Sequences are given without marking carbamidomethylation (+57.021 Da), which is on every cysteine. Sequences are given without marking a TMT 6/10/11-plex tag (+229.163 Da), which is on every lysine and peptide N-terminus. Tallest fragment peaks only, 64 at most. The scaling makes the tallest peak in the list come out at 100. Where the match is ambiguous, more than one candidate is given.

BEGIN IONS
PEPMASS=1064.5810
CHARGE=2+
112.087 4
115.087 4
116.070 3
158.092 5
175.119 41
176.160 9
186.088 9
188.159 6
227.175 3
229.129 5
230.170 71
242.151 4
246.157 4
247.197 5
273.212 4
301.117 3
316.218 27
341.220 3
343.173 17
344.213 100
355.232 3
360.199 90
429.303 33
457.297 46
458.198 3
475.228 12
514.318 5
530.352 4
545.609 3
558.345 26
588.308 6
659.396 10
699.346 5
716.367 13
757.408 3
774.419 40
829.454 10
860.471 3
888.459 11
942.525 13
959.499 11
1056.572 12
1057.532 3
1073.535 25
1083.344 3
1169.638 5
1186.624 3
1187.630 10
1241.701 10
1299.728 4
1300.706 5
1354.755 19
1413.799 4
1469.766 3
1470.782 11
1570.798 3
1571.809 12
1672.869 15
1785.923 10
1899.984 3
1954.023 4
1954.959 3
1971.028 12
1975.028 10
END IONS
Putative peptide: NLTTDNANILLQIDNAR (very high, 99%)
PTMs: only the fixed ones
Mass error: -0.6 ppm
Bond coverage: 16 of 16
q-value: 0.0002
Protein match: Keratin, type I cytoskeletal 10 (KRT10, P13645)
Peptide ends: one end was not made by the enzyme
Order not fixed by the main ion series: none
Matched peaks: 112.087 [imm(R-NH3)] | 158.092 [y1-NH3] | 175.119 [y1] | 186.088 [NA internal] | 227.175 [IL internal] | 229.129 [y2-NH3] | 230.170 [cleaved tag] | 242.151 [LQ internal] | 246.157 [y2] | 316.218 [a1] | 341.220 [NIL internal] | 343.173 [y3-NH3] | 344.213 [b1] | 355.232 [LLQ internal] | 360.199 [y3] | 429.303 [a2] | 457.297 [b2] | 458.198 [y4-NH3] | 475.228 [y4] | 530.352 [a3] | 558.345 [b3] | 588.308 [y5] | 659.396 [b4] | 699.346 [y6-NH3] | 716.367 [y6] | 774.419 [b5] | 829.454 [y7] | 860.471 [a6] | 888.459 [b6] | 942.525 [y8] | 959.499 [b7] | 1073.535 [b8] | 1186.624 [b9] | 1299.728 [b10] | 1354.755 [y12] | 1469.766 [y13] | 1570.798 [y14] | 1954.023 [b16]

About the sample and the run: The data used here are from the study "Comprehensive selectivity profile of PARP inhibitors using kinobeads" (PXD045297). Sampled organism(s): Homo sapiens. Lysate mix (HEK293, K-562, placenta, HepG2) incubated with kinobeads and inhibitor dose series (30 uM start, 5-fold dilution); TMT labelled, no offline fractionation, Orbitrap LC-MS/MS. Proteolytic enzyme: trypsin.